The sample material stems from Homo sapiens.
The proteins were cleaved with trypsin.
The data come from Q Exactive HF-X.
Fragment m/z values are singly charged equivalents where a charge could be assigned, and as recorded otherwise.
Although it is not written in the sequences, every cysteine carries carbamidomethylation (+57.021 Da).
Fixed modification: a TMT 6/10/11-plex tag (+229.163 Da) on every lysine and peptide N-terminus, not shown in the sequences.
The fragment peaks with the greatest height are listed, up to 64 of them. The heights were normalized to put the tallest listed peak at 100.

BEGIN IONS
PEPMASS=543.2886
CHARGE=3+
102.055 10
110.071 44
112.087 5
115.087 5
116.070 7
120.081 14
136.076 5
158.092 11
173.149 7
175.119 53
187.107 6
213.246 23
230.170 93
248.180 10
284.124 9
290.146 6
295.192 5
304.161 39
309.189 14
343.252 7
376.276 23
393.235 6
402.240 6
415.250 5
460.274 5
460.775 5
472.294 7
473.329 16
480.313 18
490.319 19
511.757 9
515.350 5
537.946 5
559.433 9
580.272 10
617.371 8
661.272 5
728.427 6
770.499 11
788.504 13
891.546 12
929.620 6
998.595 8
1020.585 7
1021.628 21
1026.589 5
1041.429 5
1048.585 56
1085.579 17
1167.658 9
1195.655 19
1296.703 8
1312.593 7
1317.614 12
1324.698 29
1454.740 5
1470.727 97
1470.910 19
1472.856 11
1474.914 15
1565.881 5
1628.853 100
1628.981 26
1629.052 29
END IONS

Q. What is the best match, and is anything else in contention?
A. {"KSNMEFEER": "99%"}

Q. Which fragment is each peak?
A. tag ion = 230.17 | b5 = 1048.59 | y1 = 175.12 | y2 = 304.16 | b7 = 1324.70 | b6 = 1195.66 | immonium F = 120.08 | b3 = 788.50 | y1-17 = 158.09 | b3-18 = 770.50 | y4 = 580.27 | immonium E = 102.06 | a6 = 1167.66 | a1 = 559.43 | a7 = 1296.70 | a5 = 1020.59 | immonium R-17 = 112.09 | y8 = 1041.43 | b4^2+ isotope = 460.78 | b4^2+ = 460.27

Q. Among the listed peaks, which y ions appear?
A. y1, y2, y4 and y8.